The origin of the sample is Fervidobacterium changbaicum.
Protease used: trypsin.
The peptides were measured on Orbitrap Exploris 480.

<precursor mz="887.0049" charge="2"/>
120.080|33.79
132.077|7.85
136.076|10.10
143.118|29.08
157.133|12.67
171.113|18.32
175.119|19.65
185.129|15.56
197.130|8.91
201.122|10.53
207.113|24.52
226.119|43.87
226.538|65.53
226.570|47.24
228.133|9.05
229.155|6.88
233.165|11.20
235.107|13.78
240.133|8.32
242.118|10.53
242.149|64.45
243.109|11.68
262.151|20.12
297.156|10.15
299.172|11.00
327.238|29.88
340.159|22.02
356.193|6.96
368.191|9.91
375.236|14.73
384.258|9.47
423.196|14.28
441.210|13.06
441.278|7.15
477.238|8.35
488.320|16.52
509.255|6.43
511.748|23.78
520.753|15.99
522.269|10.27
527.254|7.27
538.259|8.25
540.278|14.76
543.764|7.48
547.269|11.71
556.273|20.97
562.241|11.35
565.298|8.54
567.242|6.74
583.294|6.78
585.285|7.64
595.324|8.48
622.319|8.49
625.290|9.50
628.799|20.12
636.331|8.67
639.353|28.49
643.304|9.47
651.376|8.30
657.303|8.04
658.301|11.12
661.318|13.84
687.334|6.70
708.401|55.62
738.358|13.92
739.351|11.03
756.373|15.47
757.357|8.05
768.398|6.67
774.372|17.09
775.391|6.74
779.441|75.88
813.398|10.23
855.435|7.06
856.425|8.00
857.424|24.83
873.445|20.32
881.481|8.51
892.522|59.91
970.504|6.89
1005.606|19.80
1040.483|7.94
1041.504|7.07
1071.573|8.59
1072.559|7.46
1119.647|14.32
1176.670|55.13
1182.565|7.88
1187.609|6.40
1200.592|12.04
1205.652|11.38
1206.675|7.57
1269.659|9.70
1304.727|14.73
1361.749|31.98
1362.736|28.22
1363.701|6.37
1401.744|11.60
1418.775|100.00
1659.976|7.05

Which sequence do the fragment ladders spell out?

The precursor at m/z 887.0049 with charge 2+ has a neutral mass of 1771.995 Da.

Starting from water plus a proton (19.018), the y series reads from the C-terminus:
y1 175.119: +156.101 = R
y2 262.151: +87.032 = S
y3 375.236: +113.085 = L/I
y4 488.320: +113.084 = L/I
y5 651.376: +163.056 = Y
y6 708.401: +57.025 = G
y7 779.441: +71.040 = A
y8 892.522: +113.081 = L/I
y9 1005.606: +113.084 = L/I
y10 1119.647: +114.041 = N
y11 1176.670: +57.023 = G
y12 1304.727: +128.057 = Q
y13 1361.749: +57.022 = G
y14 1418.775: +57.026 = G
Last y -> MH+ (whole peptide): 354.23 = a gap of unknown composition

b ions: N-terminus first, starting mass one proton (1.007):
b2 185.129: +184.122 = maybe A + L/I; order not shown
b3 242.149: +57.020 = G
b 768.398: +526.249 = a gap of unknown composition
b 881.481: +113.083 = L/I

Given the precursor mass, the b ion at 242.149 and the y ion at 1418.775 break bonds that are 113.09 apart: L/I

Putting the steps together: [gap 184.122]GLGGQGNLLAGYLLSR. This is not a full sequence. L is written for L/I.

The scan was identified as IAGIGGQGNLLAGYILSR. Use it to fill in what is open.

- IA: calculated 184.121, observed 184.122
The peptide's calculated mass is 1771.994 Da.

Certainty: almost certain
Peaks accounted for: 136.076 is immonium Y; 157.133 is a2; 175.119 is y1; 185.129 is b2; 228.133 is int GIG; 242.149 is b3; 243.109 is int GGQ; 262.151 is y2; 299.172 is int AGIG; 356.193 is int IGGQ; 375.236 is y3; 488.320 is y4; 651.376 is y5; 708.401 is y6; 768.398 is b9; 779.441 is y7; 881.481 is b10; 892.522 is y8; 1005.606 is y9; 1119.647 is y10; 1176.670 is y11; 1304.727 is y12; 1361.749 is y13; 1401.744 is y14-NH3; 1418.775 is y14